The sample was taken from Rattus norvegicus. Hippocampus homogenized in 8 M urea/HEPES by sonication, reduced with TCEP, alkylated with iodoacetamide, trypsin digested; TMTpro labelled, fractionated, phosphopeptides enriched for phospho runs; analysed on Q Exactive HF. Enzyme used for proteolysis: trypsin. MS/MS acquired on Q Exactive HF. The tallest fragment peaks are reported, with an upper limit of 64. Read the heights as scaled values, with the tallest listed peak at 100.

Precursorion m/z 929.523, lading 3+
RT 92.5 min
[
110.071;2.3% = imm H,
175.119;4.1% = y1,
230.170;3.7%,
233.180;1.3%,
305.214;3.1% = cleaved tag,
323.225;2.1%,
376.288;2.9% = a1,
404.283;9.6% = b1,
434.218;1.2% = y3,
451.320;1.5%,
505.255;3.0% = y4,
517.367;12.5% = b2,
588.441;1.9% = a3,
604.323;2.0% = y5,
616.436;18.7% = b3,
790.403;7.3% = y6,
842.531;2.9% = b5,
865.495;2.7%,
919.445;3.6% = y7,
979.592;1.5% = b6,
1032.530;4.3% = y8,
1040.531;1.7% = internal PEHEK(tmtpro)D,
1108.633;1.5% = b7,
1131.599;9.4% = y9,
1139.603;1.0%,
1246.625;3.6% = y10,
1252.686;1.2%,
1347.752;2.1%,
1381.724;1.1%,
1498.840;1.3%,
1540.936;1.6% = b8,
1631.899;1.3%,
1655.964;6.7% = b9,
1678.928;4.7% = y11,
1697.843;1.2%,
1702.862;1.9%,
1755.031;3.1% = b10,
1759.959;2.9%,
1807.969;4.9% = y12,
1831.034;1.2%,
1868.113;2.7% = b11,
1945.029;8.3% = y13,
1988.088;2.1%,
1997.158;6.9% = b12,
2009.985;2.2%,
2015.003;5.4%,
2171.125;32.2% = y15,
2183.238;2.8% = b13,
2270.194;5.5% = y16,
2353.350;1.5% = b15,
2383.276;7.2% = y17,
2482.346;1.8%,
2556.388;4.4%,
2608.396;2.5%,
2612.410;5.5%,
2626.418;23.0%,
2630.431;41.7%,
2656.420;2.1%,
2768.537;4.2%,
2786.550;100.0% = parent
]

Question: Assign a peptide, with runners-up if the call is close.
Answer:
1. (tmtpro)-VLVPEHEK(tmtpro)DVLEWVAC(cam)VR (prob. 99%)

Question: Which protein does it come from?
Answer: Prolyl endopeptidase (Prep, O70196), residues 328 to 345.

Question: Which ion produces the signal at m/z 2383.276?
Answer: The signal at m/z 2383.276 is annotated y17: the last 17 residues (LVPEHEKDVLEWVACVR), charge 1+.